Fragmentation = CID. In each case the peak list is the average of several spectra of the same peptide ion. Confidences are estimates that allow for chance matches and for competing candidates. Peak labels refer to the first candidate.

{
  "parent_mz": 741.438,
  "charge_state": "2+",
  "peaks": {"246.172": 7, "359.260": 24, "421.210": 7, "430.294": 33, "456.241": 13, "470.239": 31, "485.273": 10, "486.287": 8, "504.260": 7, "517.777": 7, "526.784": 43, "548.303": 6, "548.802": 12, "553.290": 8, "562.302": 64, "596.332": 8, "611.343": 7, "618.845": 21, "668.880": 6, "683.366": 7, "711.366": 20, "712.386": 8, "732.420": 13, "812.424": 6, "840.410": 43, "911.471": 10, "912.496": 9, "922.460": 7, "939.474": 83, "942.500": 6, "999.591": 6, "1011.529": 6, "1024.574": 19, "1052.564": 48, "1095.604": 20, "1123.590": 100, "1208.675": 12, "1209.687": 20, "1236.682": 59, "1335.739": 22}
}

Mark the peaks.
- b11, 1123.590
- b9, 939.474
- b11^2+, 562.302
- b12, 1236.682
- b10, 1052.564
- b10^2+, 526.784
- b8, 840.410
- y4, 430.294
- b9^2+, 470.239
- y3, 359.260
- b13, 1335.739
- b12^2+, 618.845
- a11, 1095.604
- b7, 711.366
- a10, 1024.574
- parent-H2O^2+, 732.420
- a12, 1208.675
- a9, 911.471
- b5, 485.273
- b11-H2O^2+, 553.290
- b10-H2O^2+, 517.777
- y2, 246.172
- b9-NH3, 922.460
- a7, 683.366
- y12-NH3^2+, 668.880
- a8, 812.424

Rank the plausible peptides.
GALSRPEEVLALVK
Match confidence: 99%

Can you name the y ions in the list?
y2, y3 and y4.

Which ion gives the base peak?
That's b11 at m/z 1123.590, in other words the first 11 residues (GALSRPEEVLA), charge 1+.

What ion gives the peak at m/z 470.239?
At m/z 470.239 the ion is b9^2+, which denotes the first 9 residues (GALSRPEEV), charge 2+.